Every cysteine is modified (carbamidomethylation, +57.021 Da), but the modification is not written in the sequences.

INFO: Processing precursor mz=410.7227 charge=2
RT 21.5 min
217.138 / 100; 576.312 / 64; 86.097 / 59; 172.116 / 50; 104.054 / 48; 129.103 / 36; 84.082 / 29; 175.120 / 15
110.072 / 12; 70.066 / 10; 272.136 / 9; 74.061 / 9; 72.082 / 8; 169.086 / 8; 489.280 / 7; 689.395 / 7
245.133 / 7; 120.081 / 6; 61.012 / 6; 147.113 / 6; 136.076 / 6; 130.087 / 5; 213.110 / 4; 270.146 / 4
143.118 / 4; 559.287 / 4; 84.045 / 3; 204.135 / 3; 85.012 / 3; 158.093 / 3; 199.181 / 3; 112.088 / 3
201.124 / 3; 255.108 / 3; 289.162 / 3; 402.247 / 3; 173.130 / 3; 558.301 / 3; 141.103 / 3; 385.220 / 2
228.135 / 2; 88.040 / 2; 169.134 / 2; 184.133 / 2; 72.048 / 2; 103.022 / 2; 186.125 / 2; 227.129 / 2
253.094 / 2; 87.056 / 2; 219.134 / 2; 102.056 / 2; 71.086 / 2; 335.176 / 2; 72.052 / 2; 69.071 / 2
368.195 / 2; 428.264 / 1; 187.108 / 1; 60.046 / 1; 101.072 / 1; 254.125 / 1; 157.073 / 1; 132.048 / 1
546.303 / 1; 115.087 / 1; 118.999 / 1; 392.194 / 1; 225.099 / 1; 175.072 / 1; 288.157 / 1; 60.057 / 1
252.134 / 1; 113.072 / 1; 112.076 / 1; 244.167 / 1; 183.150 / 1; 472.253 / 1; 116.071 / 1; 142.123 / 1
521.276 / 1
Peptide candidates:
#1 MISSLNR (confident, 99%)
Mods: none
Formula: C33H61N11O11S
Precursor error: +4.4 ppm
Share of listed intensity explained: 57%
Protein: Small ribosomal subunit protein uS2 (rpsB, Q1Q2J5)
Position in protein: 133-139
Taxon: Kuenenia stuttgartiensis
Neutral mass: 819.431 Da
Order taken from the database: none
What each peak is:
mz,ion
175.120,y1
289.162,y2
402.247,y3
489.280,y4
576.312,y5
689.395,y6
245.133,b2
158.093,y1-NH3
272.136,y2-NH3
385.220,y3-NH3
472.253,y4-NH3
558.301,y5-H2O
559.287,y5-NH3
217.138,a2
173.130,IS-CO internal
175.072,SS internal
201.124,IS internal
228.135,LN internal
270.146,ISS-H2O internal
288.157,ISS internal
60.046,immonium S
86.097,immonium L/I
87.056,immonium N
104.054,immonium M
112.088,immonium R-NH3

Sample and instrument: Species listed for the study: Candidatus Kuenenia stuttgartensis and Candidatus Brocadia sapporoensis. Peptides were generated by digestion with trypsin. Setup: Q Exactive, HCD.